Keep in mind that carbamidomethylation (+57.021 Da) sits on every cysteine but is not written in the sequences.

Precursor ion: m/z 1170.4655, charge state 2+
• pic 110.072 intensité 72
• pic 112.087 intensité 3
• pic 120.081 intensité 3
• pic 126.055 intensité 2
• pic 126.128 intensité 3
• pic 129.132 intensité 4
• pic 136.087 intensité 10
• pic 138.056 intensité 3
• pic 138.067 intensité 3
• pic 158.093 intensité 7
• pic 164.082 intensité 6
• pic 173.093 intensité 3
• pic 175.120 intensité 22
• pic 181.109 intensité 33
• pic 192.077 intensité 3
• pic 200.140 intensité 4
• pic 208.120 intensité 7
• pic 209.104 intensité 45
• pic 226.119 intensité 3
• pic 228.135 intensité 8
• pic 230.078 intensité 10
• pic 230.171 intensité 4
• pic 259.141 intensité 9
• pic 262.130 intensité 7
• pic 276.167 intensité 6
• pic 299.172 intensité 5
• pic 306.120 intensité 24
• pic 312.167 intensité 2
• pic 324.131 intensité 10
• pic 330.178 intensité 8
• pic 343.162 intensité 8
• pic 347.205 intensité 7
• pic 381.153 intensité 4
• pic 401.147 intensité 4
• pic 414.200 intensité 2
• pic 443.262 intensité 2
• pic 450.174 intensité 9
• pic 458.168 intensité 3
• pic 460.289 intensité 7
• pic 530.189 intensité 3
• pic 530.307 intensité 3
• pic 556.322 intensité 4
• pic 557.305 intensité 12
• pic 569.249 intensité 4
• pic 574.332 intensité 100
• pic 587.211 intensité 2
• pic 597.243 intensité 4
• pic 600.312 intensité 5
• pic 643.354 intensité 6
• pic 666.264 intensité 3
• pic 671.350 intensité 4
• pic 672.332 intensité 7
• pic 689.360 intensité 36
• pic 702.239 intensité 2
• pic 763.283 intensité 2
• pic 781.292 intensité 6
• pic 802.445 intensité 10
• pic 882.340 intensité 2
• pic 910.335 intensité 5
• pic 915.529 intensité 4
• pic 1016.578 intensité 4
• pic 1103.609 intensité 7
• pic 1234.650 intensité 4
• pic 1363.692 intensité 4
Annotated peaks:
175.12  y1+ +R
276.17  y2+ +T
347.21  y3+ +A
460.29  y4+ +L
574.33  y5+ +N
689.36  y6+ +D
802.45  y7+ +L
915.53  y8+ +I
1016.58  y9+ +T
1103.61  y10+ +S
1234.65  y11+ +M
1363.69  y12+ +E
209.10  b2+ +HA
324.13  b3+ +D
381.15  b4+ +G
158.09  y1-NH3+
259.14  y2-NH3+
330.18  y3-NH3+
443.26  y4-NH3+
556.32  y5-H2O+
557.31  y5-NH3+
671.35  y6-H2O+
672.33  y6-NH3+
306.12  b3-H2O+
450.17  b5-H3PO4+
597.24  b6-H3PO4+
181.11  a2+
173.09  int AT
200.14  int NL-CO
228.14  int NL
230.08  int DN
299.17  int NLA
343.16  int LDN
414.20  int DNLA
110.07  H immonium
112.09  R-NH3 immonium
120.08  F immonium
Hits:
* HADGS[Phospho]FS[Phospho]DEMSTILDNLATR: 99%
Chemical formula: C90H144N26O41P2S; Monoisotopic mass: 2338.9178 Da; Bond coverage: 15 of 19; Source protein: Pro-glucagon (Gcg, P55095); Position in protein: 146-165; Protein's organism: Mus musculus; Precursor neutral mass: 2338.916 Da

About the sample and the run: The sample was prepared from Mus musculus. Sample conditions: strain: C57BL/6J; material: pancreatic islets.